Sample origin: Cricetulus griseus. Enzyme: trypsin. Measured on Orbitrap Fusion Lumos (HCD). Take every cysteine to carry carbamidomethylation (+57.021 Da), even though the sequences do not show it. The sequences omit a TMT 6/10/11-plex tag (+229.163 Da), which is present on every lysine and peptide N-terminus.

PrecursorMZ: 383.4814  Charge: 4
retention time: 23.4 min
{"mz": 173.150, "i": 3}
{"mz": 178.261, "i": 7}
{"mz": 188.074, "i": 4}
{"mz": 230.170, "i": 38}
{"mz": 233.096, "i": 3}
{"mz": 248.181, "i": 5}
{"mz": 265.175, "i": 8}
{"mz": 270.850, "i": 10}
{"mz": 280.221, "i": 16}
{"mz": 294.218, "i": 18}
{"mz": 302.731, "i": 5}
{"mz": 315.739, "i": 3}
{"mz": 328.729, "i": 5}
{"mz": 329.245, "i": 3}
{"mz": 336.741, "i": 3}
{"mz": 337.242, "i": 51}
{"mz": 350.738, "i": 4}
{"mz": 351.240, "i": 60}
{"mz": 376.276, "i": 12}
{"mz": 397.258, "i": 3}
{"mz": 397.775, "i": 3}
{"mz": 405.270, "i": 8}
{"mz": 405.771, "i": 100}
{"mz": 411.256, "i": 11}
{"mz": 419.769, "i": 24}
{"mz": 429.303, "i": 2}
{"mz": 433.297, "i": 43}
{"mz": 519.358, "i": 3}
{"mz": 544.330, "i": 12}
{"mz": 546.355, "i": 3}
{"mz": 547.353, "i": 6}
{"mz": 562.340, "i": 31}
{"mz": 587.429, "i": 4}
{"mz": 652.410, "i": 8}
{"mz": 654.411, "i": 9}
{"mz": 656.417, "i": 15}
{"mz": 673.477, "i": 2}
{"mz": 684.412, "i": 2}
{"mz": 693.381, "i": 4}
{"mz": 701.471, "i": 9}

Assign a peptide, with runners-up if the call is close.
KNHMEGK (0.99)

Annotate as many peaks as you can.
{"230.170": "whole tag", "294.218": "b1++", "351.240": "b2++", "376.276": "y1", "411.256": "b3-NH3++", "419.769": "b3++", "433.297": "y2", "544.330": "y3-H2O", "562.340": "y3", "587.429": "b1", "673.477": "a2", "693.381": "y4", "701.471": "b2"}

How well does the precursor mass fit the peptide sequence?
Calculation gives m/z 383.4812, hence an error of +0.5 ppm.

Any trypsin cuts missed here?
1; cleavage was missed after K1.

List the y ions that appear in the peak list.
y1, y2, y3 and y4.